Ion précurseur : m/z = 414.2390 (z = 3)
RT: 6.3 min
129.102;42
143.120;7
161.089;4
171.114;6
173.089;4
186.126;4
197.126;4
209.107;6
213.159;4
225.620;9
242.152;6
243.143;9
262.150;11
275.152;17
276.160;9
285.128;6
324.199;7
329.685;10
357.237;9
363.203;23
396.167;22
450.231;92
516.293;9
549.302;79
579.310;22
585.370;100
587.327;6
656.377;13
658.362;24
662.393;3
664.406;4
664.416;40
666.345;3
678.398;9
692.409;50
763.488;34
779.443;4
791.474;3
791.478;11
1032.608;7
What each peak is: y2 = 262.150; y3 = 363.203; y4 = 450.231; y4^2+ = 225.620; y5 = 549.302; y5^2+ = 275.152; y6 = 662.393; y9 = 1032.608; b2 = 209.107; b6 = 692.409; b7 = 791.478; a6 = 664.416; a7 = 763.488; int(IV) = 213.159
Peptide candidates:
  AHKELIVSTSR 0.99
PTMs: none
Formula: C53H93N17O17
Calculated monoisotopic mass: 1239.6935 Da
Matched intensity: 53%
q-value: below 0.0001
Likely interfering peptide: GLAAQNVR, 2+, precursor 414.74. Ions: b2 = 171.114; b3 = 242.152; y4 = 516.293; y5 = 587.327; y6 = 658.362

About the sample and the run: Sample details: organism: Schwanniomyces etchellsii; strain: CECT 11406; material: yeast cells. Digestion protease: trypsin. The mass spectrometer used for acquisition was TripleTOF 6600+.